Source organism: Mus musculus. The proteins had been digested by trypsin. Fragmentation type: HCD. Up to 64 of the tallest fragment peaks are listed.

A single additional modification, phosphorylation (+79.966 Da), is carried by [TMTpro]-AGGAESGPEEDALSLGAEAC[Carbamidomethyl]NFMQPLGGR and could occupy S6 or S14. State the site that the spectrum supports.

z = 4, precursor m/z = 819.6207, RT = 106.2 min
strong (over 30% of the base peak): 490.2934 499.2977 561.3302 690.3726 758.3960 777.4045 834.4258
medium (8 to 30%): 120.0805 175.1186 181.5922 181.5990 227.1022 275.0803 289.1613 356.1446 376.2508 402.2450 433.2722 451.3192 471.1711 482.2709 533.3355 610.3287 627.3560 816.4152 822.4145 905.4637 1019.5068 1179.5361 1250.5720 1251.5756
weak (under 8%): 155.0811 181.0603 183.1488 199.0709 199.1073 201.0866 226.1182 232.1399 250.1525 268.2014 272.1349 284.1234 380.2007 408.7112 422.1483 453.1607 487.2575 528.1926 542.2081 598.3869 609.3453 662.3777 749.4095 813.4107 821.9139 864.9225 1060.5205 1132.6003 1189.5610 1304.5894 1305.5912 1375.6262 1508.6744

The site is S14, and the peptide is written [TMTpro]-AGGAESGPEEDALS[Phospho]LGAEAC[Carbamidomethyl]NFMQPLGGR. The observation of b6 at 777.4045, b7 at 834.4258 and b9 at 1060.5205 is consistent with S14 and inconsistent with S6.

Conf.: 0.99
Explained peaks:
- 175.1186: y1 +R
- 232.1399: y2 +G
- 289.1613: y3 +G
- 402.2450: y4 +L
- 499.2977: y5 +P
- 250.1525: y5++
- 627.3560: y6 +Q
- 758.3960: y7 +M
- 905.4637: y8 +F
- 1019.5068: y9 +N
- 1179.5361: y10 +C[Carbamidomethyl]
- 1250.5720: y11 +A
- 376.2508: b1 +[TMTpro]-A
- 433.2722: b2 +G
- 490.2934: b3 +G
- 561.3302: b4 +A
- 690.3726: b5 +E
- 777.4045: b6 +S
- 834.4258: b7 +G
- 1060.5205: b9 +PE
- 1189.5610: b10 +E
- 1304.5894: b11 +D
- 1375.6262: b12 +A
- 272.1349: y3-NH3
- 482.2709: y5-NH3
- 610.3287: y6-NH3
- 816.4152: b7-H2O
- 533.3355: a4
- 662.3777: a5
- 749.4095: a6
- 155.0811: internal GP
- 199.1073: internal PE-CO
- 201.0866: internal AE
- 226.1182: internal QP
- 227.1022: internal PE
- 275.0803: internal C[Carbamidomethyl]N
- 284.1234: internal GPE
- 356.1446: internal PEE
- 422.1483: internal C[Carbamidomethyl]NF
- 471.1711: internal PEED
- 542.2081: internal PEEDA
- 120.0805: immonium F
- 1251.5756: y11 M+1
- 1305.5912: b11 M+1